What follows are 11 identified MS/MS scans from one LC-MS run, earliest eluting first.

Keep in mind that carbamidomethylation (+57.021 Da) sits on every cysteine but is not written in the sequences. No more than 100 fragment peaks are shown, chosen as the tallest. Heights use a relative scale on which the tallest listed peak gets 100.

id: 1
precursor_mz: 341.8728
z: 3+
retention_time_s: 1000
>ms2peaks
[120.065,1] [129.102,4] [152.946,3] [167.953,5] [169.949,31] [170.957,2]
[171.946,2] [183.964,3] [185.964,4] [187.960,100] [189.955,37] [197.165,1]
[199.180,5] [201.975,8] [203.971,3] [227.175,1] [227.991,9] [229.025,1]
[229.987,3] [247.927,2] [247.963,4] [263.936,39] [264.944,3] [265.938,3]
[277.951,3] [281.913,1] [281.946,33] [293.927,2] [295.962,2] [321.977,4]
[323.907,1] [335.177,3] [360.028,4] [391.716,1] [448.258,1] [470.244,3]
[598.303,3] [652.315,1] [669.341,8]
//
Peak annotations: 120.065 = y1+; 470.244 = y4+; 598.303 = y5+; 669.341 = y6+; 335.177 = y6++; 391.716 = y7++; 448.258 = y8++; 652.315 = y6-NH3+
First choice: KLIAQGRHT
Confidence in the match: 90%
Calculated mass: 1022.5985 Da; Precursor mass error: -1.9 ppm; Observed mass: 1022.597 Da; Order taken from the database: G6-H8

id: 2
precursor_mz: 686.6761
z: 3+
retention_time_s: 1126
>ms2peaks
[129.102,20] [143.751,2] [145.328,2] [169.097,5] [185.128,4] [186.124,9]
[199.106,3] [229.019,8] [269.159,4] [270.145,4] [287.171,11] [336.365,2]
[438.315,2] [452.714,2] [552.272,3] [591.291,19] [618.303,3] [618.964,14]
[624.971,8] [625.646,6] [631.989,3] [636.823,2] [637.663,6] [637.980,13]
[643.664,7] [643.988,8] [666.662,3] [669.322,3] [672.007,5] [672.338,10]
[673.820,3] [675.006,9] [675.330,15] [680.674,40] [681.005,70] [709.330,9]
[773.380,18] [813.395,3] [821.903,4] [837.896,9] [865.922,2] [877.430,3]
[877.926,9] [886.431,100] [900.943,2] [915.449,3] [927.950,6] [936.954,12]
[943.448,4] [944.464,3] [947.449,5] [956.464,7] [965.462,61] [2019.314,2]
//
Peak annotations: 947.449 = y9+; 552.272 = y10++; 673.820 = y12++; 709.330 = y13++; 773.380 = y14++; 837.896 = y15++; 886.431 = y16++; 591.291 = y16+++; 936.954 = y17++; 624.971 = y17+++; 965.462 = y18++; 186.124 = b2+; 287.171 = b3+; 877.430 = y16-H2O++; 877.926 = y16-NH3++; 927.950 = y17-H2O++; 956.464 = y18-H2O++; 169.097 = b2-NH3+; 269.159 = b3-H2O+; 270.145 = b3-NH3+; 680.674 = parent-H2O+++; 681.005 = parent-NH3+++; 199.106 = TP internal; 669.322 = PEKANE internal
First choice: KGTPEKANERAGLREGSEE
Confidence in the match: 99%
Calculated mass: 2057.0138 Da; Precursor mass error: -3.5 ppm; Observed mass: 2057.006 Da; Order taken from the database: N8-E9, A11-E19

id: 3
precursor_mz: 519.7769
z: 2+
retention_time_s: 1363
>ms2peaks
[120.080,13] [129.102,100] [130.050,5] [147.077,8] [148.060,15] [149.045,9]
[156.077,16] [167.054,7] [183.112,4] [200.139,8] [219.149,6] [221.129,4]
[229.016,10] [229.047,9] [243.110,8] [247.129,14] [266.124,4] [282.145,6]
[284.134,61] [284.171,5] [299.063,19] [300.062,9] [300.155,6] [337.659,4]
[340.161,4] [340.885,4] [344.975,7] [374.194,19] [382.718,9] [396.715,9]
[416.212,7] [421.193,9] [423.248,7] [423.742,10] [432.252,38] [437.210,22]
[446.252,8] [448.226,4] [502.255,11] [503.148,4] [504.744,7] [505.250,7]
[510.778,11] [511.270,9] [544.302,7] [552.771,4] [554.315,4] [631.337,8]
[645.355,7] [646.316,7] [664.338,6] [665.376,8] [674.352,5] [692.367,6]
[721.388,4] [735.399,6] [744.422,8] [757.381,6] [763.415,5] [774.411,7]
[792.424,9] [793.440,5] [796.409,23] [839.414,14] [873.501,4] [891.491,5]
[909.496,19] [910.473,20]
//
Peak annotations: 148.060 = y1+; 247.129 = y2+; 839.414 = y7+; 200.139 = b2+; 416.212 = b4+; 645.355 = b6+; 792.424 = b7+; 396.715 = b7++; 891.491 = b8+; 446.252 = b8++; 130.050 = y1-H2O+; 183.112 = b2-NH3+; 774.411 = b7-H2O+; 120.080 = immonium F
First choice: KATDKTFVE
Confidence in the match: 99%
Calculated mass: 1037.5393 Da; Precursor mass error: -0.1 ppm; Observed mass: 1037.539 Da; Order taken from the database: K1-A2, T3-D4, K5-T6

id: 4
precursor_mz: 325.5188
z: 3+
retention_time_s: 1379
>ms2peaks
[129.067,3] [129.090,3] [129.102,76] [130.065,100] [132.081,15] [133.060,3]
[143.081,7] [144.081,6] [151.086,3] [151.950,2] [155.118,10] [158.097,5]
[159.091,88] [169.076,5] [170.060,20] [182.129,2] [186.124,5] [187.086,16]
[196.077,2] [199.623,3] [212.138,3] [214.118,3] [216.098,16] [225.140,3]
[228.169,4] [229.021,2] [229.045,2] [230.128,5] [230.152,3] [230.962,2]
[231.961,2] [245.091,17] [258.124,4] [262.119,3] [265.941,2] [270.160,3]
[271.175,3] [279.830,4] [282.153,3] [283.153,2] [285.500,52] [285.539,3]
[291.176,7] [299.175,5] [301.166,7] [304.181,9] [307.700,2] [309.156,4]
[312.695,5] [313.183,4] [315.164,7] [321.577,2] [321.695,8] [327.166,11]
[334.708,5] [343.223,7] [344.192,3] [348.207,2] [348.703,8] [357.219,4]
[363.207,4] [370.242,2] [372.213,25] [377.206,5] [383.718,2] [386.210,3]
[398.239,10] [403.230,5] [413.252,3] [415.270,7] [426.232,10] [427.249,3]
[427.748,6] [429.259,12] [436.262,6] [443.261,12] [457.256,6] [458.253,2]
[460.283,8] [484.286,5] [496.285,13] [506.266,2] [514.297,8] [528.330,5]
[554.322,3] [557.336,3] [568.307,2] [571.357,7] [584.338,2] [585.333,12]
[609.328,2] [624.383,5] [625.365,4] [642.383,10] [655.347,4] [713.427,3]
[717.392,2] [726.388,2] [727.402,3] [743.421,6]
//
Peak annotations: 262.119 = y2+; 230.152 = b2+; 344.192 = b3+; 443.261 = b4+; 571.357 = b5+; 642.383 = b6+; 321.695 = b6++; 713.427 = b7+; 357.219 = b7++; 212.138 = b2-H2O+; 327.166 = b3-NH3+; 426.232 = b4-NH3+; 554.322 = b5-NH3+; 624.383 = b6-H2O+; 625.365 = b6-NH3+; 312.695 = b6-H2O++; 313.183 = b6-NH3++; 348.703 = b7-NH3++; 415.270 = a4+; 271.175 = KAA internal; 315.164 = TNV internal; 370.242 = VKAA internal; 413.252 = NVKA internal; 457.256 = KAAW internal; 159.091 = immonium W
First choice: KTNVKAAWG
Confidence in the match: 99%
Calculated mass: 973.5345 Da; Precursor mass error: +0.1 ppm; Observed mass: 973.535 Da; Order taken from the database: K1-T2, W8-G9

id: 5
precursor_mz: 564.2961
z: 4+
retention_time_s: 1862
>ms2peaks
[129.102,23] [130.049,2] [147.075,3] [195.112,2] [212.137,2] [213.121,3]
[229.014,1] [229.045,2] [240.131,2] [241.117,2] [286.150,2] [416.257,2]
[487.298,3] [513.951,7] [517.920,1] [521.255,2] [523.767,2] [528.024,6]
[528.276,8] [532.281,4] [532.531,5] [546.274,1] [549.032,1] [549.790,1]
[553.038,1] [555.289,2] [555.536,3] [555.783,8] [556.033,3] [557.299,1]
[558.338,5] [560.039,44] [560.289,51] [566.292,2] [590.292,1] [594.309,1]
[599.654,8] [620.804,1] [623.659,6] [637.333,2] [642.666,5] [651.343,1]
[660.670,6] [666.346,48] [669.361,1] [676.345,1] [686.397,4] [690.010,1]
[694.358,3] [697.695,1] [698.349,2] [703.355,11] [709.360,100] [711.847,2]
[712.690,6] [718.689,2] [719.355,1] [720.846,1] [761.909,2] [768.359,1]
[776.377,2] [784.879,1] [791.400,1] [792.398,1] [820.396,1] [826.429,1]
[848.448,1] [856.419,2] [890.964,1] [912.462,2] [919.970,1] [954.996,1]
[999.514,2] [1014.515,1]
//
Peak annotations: 147.075 = y1+; 416.257 = y3+; 487.298 = y4+; 558.338 = y5+; 686.397 = y6+; 1014.515 = y9+; 513.951 = y14+++; 599.654 = y16+++; 642.666 = y17+++; 666.346 = y18+++; 709.360 = y19+++; 784.879 = b14++; 566.292 = b15+++; 919.970 = b17++; 651.343 = b18+++; 130.049 = y1-NH3+; 286.150 = y2-NH3+; 669.361 = y6-NH3+; 761.909 = y14-NH3++; 826.429 = y15-NH3++; 954.996 = y17-NH3++; 240.131 = b2-H2O+; 241.117 = b2-NH3+; 768.359 = b7-H2O+; 676.345 = b12-NH3++; 711.847 = b13-NH3++; 776.377 = b14-NH3++; 560.039 = parent-NH3++++; 560.289 = parent-NH3++++ isotope
First choice: KEAEQEAARRAQAEQAALRQ
Confidence in the match: 99%
Calculated mass: 2253.1574 Da; Precursor mass error: -0.9 ppm; Observed mass: 2253.155 Da; Order taken from the database: Q5-E6, A7-A11, Q12-E14

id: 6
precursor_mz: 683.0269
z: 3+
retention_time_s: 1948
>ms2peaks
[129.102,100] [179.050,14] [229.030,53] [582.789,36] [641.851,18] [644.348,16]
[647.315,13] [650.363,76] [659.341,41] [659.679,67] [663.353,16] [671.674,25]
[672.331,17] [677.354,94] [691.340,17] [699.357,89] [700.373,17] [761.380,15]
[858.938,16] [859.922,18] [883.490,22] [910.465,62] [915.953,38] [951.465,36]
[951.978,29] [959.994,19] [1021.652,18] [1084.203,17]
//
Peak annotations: 650.363 = y5+; 582.789 = y9++; 647.315 = y10++; 959.994 = y16++; 883.490 = b8+; 641.851 = b11++; 699.357 = b12++; 858.938 = b14++; 915.953 = y15-NH3++; 951.465 = y16-NH3++; 677.354 = parent-NH3+++
First choice: KAIEVGRENREDYRQIA
Confidence in the match: 90%
Calculated mass: 2046.0606 Da; Precursor mass error: -0.9 ppm; Observed mass: 2046.059 Da; Order taken from the database: A2-R7, N9-E11, Y13-R14, Q15-A17

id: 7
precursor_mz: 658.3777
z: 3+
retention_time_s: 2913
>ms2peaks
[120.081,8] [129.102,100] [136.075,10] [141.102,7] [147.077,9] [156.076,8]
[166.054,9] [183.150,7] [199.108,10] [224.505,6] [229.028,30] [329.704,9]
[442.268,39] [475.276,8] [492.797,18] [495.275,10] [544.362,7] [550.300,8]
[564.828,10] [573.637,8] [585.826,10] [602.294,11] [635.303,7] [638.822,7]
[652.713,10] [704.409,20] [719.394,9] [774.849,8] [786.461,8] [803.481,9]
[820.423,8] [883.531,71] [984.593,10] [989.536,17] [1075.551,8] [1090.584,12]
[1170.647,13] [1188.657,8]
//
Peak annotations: 544.362 = y4+; 883.531 = y7+; 442.268 = y7++; 984.593 = y8+; 492.797 = y8++; 550.300 = y9++; 1170.647 = y10+; 585.826 = y10++; 704.409 = b7+; 803.481 = b8+; 989.536 = b10+; 495.275 = b10++; 1090.584 = b11+; 129.102 = y1-H2O+; 719.394 = y13-H2O++; 786.461 = b8-NH3+; 652.713 = parent-NH3+++; 199.108 = TP internal; 120.081 = immonium F
First choice: KGKGFSVVADTPELQRIK
Confidence in the match: 90%
Calculated mass: 1972.1106 Da; Precursor mass error: +0.4 ppm; Observed mass: 1972.111 Da; Order taken from the database: K1-V7, P12-L14, Q15-K18

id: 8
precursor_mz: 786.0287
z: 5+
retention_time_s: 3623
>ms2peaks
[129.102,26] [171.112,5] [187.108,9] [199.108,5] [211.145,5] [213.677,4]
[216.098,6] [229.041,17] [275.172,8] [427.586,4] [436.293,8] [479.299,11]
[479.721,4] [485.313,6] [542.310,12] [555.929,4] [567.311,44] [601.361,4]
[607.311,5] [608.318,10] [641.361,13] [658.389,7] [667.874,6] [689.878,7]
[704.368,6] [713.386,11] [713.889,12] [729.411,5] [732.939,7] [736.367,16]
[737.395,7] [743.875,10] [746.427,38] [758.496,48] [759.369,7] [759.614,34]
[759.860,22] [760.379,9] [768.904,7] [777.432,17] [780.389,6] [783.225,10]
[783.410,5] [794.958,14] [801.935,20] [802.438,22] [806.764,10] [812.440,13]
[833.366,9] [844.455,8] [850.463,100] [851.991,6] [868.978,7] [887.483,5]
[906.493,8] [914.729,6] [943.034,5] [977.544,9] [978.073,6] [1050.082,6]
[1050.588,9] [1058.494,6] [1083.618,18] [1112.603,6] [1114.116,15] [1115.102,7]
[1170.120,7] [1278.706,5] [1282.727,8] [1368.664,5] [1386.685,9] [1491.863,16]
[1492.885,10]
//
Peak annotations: 275.172 = y2+; 485.313 = y4+; 1278.706 = y12+; 801.935 = y16++; 850.463 = y17++; 567.311 = y17+++; 812.440 = y24+++; 1083.618 = b10+; 542.310 = b10++; 641.361 = b12++; 689.878 = b13++; 1491.863 = b14+; 746.427 = b14++; 794.958 = b15++; 1050.082 = b20++; 1114.116 = b21++; 713.386 = y7-NH3+; 977.544 = b19-NH3++; 171.112 = LG internal; 199.108 = PT internal; 211.145 = PL internal; 216.098 = SQ internal; 802.438 = y16++ isotope; 1050.588 = b20++ isotope
First choice: KRLLEGSLGEPTPLPPPTSQQPPVGAPHRASGTSPLKQ
Confidence in the match: 90%
Calculated mass: 3925.1174 Da; Precursor mass error: -2.6 ppm; Observed mass: 3925.107 Da; Order taken from the database: K1-E10, P11-T12, P16-Q20, P23-A26, P27-S34, P35-L36, K37-Q38

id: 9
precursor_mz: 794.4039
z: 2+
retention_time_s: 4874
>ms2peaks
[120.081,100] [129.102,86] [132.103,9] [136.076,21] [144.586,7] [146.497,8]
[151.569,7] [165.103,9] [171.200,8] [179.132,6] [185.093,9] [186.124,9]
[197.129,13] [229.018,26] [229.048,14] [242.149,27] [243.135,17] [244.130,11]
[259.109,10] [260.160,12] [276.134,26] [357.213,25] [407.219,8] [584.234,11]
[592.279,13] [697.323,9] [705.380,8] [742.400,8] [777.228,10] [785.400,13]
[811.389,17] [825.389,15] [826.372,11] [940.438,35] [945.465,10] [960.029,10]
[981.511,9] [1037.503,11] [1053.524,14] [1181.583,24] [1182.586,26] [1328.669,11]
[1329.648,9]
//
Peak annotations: 132.103 = y1+; 260.160 = y2+; 244.130 = b2+; 357.213 = b3+; 811.389 = b7+; 940.438 = b8+; 1053.524 = b9+; 1181.583 = b10+; 242.149 = y2-H2O+; 243.135 = y2-NH3+; 785.400 = parent-H2O++; 584.234 = PNENE internal; 120.081 = immonium F; 1182.586 = b10+ isotope
First choice: KDIPNENELQFQI
Confidence in the match: 99%
Calculated mass: 1586.7940 Da; Precursor mass error: -0.5 ppm; Observed mass: 1586.793 Da; Order taken from the database: K1-D2, P4-N7

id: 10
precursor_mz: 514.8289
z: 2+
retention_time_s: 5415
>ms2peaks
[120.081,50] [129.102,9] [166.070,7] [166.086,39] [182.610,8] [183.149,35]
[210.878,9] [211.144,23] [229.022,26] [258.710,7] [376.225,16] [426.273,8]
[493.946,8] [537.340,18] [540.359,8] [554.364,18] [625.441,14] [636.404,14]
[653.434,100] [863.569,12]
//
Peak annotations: 166.086 = y1+; 376.225 = y3+; 554.364 = b5+; 653.434 = b6+; 863.569 = b8+; 211.144 = b2-NH3+; 537.340 = b5-NH3+; 636.404 = b6-NH3+; 625.441 = a6+; 426.273 = VVIN internal; 120.081 = immonium F
First choice: KVVINVPIF
Confidence in the match: 90%
Calculated mass: 1027.6430 Da; Precursor mass error: +0.2 ppm; Observed mass: 1027.643 Da; Order taken from the database: K1-N5, P7-I8

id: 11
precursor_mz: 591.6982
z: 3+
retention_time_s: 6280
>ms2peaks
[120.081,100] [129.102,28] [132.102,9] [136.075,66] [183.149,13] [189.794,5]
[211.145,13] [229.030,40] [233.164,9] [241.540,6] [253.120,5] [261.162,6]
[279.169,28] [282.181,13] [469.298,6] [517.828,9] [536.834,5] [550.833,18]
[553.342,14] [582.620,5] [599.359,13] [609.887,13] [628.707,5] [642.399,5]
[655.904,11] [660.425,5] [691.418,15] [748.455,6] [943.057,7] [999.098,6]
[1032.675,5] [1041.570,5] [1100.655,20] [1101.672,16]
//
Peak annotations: 132.102 = y1+; 279.169 = y2+; 469.298 = b8++; 1100.655 = b9+; 550.833 = b9++; 599.359 = b10++; 655.904 = b11++; 691.418 = b12++; 261.162 = y2-H2O+; 183.149 = PI-CO internal; 211.145 = PI internal; 282.181 = PIA internal; 120.081 = immonium F; 136.075 = immonium Y
First choice: KRLQVAQLYPIAIFI
Confidence in the match: 99%
Calculated mass: 1772.0713 Da; Precursor mass error: +0.9 ppm; Observed mass: 1772.073 Da; Order taken from the database: K1-L8

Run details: Taxon: Homo sapiens. Sample details: material: frontal cortex; clinical group: Alzheimer's disease. The proteins were cleaved with Lys-N. The instrument was Orbitrap Eclipse, and the fragmentation method was HCD.